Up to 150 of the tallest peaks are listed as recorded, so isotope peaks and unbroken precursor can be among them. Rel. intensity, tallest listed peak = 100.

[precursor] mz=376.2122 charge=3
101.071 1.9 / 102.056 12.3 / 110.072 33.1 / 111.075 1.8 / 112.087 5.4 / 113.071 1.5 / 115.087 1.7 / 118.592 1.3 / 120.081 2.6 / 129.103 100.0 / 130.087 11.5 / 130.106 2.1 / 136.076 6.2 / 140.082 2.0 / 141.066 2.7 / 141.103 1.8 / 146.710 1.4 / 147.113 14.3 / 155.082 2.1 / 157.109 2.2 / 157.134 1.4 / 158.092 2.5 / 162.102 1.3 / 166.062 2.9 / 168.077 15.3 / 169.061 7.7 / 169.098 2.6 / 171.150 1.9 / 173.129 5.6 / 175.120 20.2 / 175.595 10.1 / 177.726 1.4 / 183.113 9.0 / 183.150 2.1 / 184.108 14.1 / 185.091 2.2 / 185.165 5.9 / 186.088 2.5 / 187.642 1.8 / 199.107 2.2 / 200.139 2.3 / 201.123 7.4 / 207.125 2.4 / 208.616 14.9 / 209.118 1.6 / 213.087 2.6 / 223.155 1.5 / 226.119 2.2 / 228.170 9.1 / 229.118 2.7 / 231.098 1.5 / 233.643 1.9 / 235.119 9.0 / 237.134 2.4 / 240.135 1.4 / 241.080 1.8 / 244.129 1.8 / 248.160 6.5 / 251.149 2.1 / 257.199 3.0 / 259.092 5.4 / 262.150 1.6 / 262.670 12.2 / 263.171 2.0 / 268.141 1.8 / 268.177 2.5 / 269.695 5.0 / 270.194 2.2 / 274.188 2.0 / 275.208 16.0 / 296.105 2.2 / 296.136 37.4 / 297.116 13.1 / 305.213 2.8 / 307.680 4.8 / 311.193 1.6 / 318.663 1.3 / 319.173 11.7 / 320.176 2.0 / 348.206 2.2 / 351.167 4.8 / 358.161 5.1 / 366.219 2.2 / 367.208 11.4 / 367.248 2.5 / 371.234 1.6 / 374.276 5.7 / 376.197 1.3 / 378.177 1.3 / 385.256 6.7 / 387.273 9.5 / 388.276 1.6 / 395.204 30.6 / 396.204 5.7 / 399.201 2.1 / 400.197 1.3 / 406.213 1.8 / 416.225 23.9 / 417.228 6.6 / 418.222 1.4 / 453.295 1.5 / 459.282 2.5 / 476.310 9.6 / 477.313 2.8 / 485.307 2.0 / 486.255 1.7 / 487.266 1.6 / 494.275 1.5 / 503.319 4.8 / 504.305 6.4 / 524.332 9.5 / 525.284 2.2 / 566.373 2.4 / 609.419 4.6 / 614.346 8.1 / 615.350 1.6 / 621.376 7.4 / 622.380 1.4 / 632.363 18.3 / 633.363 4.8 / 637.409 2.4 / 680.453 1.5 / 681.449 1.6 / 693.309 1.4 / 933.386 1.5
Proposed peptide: [Gln->pyro-Glu]-QGQVVEEVKK
Reliability: 90%
Chemical formula: C49H83N13O17; Cleavages seen: 8 of 9; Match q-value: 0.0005; Measured neutral mass: 1125.615 Da; Order not shown by the fragments: Q1-G2
Ion assignments: imm(Q) 101.071; imm(E) 102.056; y(1)-18 129.103; y(1)-17 130.087; y(1)-18 13C 130.106; a(2) 141.066; y(1) 147.113; b(2) 169.061; y(3)^2 187.642; y(2)-18 257.199; y(2) 275.208; b(3) 297.116; y(5)-18^2 307.680; y(6)^2 366.219; y(3) 374.276; b(4)-18 378.177; y(4)-18 485.307; y(4) 503.319; y(5)-18 614.346; y(5)-18 13C 615.350; y(5) 632.363; y(5) 13C 633.363

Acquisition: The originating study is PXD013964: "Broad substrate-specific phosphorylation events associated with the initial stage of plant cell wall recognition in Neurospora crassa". The sample material stems from Neurospora crassa. The sample: strain: FGSC 2489; genotype: wild type; medium: Vogel's salts, pre-grown on 2% sucrose; treatment: D-galacturonic acid + L-rhamnose; dose: 1 mM each; time: 2 minute. Proteins were subjected to digestion with trypsin. Measured on Q Exactive.